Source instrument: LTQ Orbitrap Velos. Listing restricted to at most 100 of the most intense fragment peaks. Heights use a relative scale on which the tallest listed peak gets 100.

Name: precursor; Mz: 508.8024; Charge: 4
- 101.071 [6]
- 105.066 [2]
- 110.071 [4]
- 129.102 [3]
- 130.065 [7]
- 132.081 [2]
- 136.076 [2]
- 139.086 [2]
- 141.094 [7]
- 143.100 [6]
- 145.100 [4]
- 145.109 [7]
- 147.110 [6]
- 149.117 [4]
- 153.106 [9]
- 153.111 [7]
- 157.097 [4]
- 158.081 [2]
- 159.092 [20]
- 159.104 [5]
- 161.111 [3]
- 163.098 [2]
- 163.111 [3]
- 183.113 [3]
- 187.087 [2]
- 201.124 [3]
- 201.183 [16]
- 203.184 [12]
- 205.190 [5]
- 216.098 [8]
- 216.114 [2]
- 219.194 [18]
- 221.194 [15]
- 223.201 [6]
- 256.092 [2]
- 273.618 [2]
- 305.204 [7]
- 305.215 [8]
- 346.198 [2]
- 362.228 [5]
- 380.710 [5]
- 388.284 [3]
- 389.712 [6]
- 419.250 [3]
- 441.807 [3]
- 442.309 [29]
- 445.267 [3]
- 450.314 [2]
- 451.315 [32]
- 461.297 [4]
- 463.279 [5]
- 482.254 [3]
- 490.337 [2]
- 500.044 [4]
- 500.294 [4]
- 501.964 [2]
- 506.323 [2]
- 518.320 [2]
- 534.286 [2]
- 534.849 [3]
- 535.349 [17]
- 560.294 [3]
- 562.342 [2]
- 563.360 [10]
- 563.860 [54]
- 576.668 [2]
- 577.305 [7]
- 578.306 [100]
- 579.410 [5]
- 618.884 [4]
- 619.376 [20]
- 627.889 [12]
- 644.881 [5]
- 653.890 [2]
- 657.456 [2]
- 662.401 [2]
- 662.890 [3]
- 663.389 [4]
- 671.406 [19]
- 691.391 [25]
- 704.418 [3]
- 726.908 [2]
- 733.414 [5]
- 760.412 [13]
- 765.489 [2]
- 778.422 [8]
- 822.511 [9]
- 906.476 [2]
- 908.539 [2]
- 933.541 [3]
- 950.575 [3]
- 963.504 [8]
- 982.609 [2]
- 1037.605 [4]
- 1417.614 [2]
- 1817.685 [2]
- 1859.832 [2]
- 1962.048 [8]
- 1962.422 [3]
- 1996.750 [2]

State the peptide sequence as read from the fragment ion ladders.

Precursor neutral mass is 2031.180 Da (m/z 508.8024, charge state 4+).

b series, read from the N-terminus, beginning at a proton (1.007):
b1 362.228: +361.221 = G with the terminal +304.21
b2 463.279: +101.051 = T
b3 578.306: +115.027 = D
b4 691.391: +113.085 = L/I
b5 778.422: +87.031 = S
b6 906.476: +128.054 = Q
b7 963.504: +57.028 = G
Delta mass, final b ion to full peptide (MH+ minus water): 1050.67 = unidentified residues

These singly charged ions give only part of the sequence: [iTRAQ8plex]-GTDLSQG<1050.67>. Read L as L or I.

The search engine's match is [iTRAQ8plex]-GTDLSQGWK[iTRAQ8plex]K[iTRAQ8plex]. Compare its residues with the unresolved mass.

1050.67 Da is WK[iTRAQ8plex]K[iTRAQ8plex], whose residues add up to 1050.680.
Calculated mass 2031.188 Da; observed 2031.180 Da.

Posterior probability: 99%
Fragment ions:
m/z 578.31: b3
m/z 563.86: y4 2+
m/z 451.32: y1
m/z 442.31: y2 2+
m/z 691.39: b4
m/z 159.09: Imm-W
m/z 619.38: y5-NH3 2+
m/z 671.41: y6 2+
m/z 535.35: y3 2+
m/z 760.41: b5-H2O
m/z 627.89: y5 2+
m/z 778.42: b5
m/z 305.22: whole tag
m/z 216.10: int. SQ
m/z 963.50: b7
m/z 101.07: Imm-Q
m/z 463.28: b2
m/z 362.23: b1
m/z 663.39: a4
m/z 445.27: b2-H2O
m/z 201.12: int. LS
m/z 560.29: b3-H2O
m/z 183.11: int. LS-H2O
m/z 662.89: y6-NH3 2+
m/z 906.48: b6
m/z 662.40: y6-H2O 2+